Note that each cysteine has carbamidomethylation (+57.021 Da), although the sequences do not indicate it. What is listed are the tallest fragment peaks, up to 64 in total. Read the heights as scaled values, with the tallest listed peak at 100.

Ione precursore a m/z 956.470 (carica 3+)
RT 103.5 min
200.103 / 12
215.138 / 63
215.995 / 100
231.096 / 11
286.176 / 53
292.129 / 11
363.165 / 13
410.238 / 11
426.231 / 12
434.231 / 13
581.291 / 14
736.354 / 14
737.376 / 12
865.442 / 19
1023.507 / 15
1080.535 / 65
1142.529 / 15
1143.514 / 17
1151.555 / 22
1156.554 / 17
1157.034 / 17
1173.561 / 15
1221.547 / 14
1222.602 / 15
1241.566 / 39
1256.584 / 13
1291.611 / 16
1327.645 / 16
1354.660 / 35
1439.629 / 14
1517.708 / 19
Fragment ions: 1080.535 = y12, 215.138 = b2, 286.176 = b3, 1241.566 = b13, 1354.660 = b14, 1151.555 = y13, 1517.708 = b15, 865.442 = y9, 1156.554 = y24++, 1291.611 = y27++, 1142.529 = b12, 1222.602 = y14, 1023.507 = y11, 581.291 = y5, 434.231 = y4, 363.165 = internal AQY, 737.376 = y7, 200.103 = internal AQ, 292.129 = internal QY, 410.238 = b5-H2O
Match: TIAAAQYASGADVIYQAAGGTGAGVFSEAK with a sodium ion in place of a proton (+21.982 Da) (unlocalised)
Match probability: 90%
Protein: BMP family protein (lpp, Q4U3W7); Precursor neutral mass: 2866.388 Da

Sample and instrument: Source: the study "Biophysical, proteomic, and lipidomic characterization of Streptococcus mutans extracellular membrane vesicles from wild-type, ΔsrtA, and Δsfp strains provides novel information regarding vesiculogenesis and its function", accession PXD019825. Biological source: Streptococcus mutans serotype C. Sample conditions: material: cytoplasmic membrane; medium: Terleckyj defined medium; genotype: sfp deletion. Digested with trypsin. For these measurements the instrument was Q Exactive HF.